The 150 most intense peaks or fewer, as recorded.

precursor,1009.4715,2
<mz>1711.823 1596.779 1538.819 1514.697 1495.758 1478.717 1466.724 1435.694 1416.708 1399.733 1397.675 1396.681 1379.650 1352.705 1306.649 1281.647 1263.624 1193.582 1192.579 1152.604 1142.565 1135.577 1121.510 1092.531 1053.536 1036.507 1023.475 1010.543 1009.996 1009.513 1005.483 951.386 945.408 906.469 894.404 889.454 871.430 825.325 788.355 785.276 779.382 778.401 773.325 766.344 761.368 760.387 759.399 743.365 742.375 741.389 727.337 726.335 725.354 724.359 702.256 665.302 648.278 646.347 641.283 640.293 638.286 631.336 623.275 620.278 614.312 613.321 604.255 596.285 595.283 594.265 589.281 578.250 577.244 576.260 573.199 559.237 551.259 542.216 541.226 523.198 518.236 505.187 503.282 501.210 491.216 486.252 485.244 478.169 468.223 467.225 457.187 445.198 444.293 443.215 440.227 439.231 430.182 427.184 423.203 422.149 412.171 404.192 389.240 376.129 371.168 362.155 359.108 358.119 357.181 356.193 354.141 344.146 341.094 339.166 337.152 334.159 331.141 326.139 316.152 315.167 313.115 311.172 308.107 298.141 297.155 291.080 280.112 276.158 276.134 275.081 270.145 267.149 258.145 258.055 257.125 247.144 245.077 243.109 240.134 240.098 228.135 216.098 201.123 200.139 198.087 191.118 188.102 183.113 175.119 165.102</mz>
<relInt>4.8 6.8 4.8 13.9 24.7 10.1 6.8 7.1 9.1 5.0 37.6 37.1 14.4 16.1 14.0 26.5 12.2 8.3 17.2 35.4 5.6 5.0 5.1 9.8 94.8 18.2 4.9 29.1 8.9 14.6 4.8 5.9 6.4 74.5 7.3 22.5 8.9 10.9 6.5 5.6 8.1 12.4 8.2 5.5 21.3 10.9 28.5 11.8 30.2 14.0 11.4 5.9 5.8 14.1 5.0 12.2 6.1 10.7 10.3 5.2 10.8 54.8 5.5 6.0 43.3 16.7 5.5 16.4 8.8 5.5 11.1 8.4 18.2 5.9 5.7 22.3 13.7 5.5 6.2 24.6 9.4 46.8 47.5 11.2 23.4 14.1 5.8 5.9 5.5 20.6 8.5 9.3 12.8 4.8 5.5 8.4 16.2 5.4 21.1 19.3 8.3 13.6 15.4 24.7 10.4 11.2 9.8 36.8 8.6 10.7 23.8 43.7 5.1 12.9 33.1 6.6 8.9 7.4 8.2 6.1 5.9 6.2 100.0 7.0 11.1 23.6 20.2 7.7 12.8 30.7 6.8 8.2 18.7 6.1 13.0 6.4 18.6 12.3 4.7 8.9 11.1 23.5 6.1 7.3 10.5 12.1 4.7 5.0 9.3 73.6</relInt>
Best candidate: FC(cam)NTVDEVFFQQNLEK (confidence 99%)
Mods: carbamidomethylation on C2; Elemental formula: C90H132N22O29S; Calculated monoisotopic mass: 2016.9251 Da; Matched intensity: 55%; Observed mass: 2016.928 Da; Order not fixed by the main ion series: F1-C2, E15-K16
Marked peaks: 183.113: TV-H2O internal; 188.102: NT-CO internal; 198.087: NT-H2O internal; 200.139: NL-CO internal; 201.123: TV internal; 216.098: NT internal; 228.135: NL internal; 243.109: QN internal; 245.077: DE internal; 247.144: VF internal; 257.125: QQ internal; 258.145: y_2-H2O; 275.081: C(cam)N internal; 276.134: FQ internal; 276.158: y_2; 280.112: a_2; 297.155: NTV-H2O internal; 298.141: TVD-H2O internal; 308.107: b_2; 315.167: NTV internal; 316.152: TVD internal; 344.146: VDE internal; 356.193: QNL internal; 358.119: C(cam)NT-H2O internal; 371.168: QQN internal; 376.129: C(cam)NT internal; 389.240: y_3; 404.192: FQQ internal; 422.149: b_3; 423.203: FFQ internal; 443.215: VDEV internal; 486.252: y_4-NH3; 491.216: DEVF internal; 503.282: y_4; 505.187: b_4-H2O; 518.236: FQQN internal; 523.198: b_4; 551.259: FFQQ internal; 604.255: b_5-H2O; 614.312: y_5-NH3; 631.336: y_5; 741.389: y_6-H2O; 742.375: y_6-NH3; 759.399: y_6; 906.469: y_7; 1036.507: y_8-NH3; 1053.536: y_8; 1135.577: y_9-NH3; 1152.604: y_9; 1281.647: y_10; 1379.650: y_11-NH3; 1396.681: y_11; 1397.675: y_11 13C; 1478.717: y_12-NH3; 1596.779: y_13

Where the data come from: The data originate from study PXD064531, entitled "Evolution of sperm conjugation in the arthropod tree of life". Spermatostyles microdissected from seminal vesicles, sperm removed, solubilised in Laemmli buffer, separated by SDS-PAGE into 4 slices, in-gel trypsin digestion; nanoLC C18 90 min gradient on Orbitrap Fusion Lumos, data-dependent top-20 CID MS/MS. Proteolysis: trypsin. The spectra were recorded on Orbitrap Fusion Lumos.